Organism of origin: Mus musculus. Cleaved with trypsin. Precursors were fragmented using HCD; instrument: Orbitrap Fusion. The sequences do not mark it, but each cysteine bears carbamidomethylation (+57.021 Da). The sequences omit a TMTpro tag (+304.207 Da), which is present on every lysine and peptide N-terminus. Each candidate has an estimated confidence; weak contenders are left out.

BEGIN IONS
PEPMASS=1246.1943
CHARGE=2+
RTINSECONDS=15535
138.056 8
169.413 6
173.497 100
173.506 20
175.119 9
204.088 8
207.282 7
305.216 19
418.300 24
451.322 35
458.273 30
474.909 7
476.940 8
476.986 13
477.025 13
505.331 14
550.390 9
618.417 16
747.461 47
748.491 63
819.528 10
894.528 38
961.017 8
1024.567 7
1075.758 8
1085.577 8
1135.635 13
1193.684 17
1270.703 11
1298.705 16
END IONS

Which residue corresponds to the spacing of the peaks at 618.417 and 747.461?
Taking the difference yields 129.044, in agreement with glutamate (E), residue mass 129.043.

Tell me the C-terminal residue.
Residue: lysine (K).

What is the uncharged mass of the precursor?
2490.374 Da; that is (m/z − 1.00728) times 2.

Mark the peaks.
451.32 = y1 +K | 550.39 = y2 +V | 748.49 = y4 +PT | 819.53 = y5 +A | 1193.68 = y8 +PYN | 418.30 = b1 +L | 505.33 = b2 +S | 618.42 = b3 +L | 747.46 = b4 +E | 894.53 = b5 +F | 1135.64 = b8 +PSG | 1298.71 = b9 +Y | 1270.70 = a9 | 305.22 = whole tag

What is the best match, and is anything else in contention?
1. LSLEFPSGYPYNAPTVK (confidence 0.99)

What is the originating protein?
Ubiquitin-conjugating enzyme E2 C (Ube2c, Q9D1C1), residues 81 to 97.

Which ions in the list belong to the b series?
b1, b2, b3, b4, b5, b8 and b9.